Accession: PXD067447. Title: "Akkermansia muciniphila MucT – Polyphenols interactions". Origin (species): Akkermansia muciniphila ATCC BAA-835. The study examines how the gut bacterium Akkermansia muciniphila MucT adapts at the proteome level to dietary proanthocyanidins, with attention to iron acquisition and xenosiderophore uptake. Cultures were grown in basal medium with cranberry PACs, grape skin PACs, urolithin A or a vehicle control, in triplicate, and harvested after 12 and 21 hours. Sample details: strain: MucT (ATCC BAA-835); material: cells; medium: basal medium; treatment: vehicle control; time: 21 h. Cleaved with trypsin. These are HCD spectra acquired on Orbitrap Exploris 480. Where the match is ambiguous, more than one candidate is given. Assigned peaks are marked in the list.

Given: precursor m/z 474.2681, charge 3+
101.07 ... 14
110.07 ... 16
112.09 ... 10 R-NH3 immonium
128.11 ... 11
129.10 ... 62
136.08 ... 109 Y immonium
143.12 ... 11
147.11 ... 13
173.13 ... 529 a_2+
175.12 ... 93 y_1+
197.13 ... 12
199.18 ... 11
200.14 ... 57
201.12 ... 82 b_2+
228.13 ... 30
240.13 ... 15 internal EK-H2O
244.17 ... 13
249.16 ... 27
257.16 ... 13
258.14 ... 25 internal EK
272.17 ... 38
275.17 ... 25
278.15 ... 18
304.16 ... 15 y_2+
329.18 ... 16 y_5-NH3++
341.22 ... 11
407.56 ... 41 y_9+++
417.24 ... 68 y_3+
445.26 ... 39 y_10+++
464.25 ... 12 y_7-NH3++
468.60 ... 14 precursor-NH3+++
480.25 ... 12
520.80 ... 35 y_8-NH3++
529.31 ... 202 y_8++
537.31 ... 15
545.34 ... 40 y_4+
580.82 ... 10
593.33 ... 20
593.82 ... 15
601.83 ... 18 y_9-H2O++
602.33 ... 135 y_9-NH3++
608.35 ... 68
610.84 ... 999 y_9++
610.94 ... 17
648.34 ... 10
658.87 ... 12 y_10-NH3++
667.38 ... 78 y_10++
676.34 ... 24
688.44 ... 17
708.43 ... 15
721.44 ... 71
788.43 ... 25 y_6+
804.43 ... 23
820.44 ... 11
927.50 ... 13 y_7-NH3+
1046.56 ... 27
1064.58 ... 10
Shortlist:
1. SLYLRNEKLER (99%)
PTMs: none
Bonds covered: 8 of 10
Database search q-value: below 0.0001
Protein: ApaG domain-containing protein (Amuc_1768, B2UMN0)
Species: Akkermansia muciniphila
Residues whose order the peaks leave open: L4-R5, N6-E7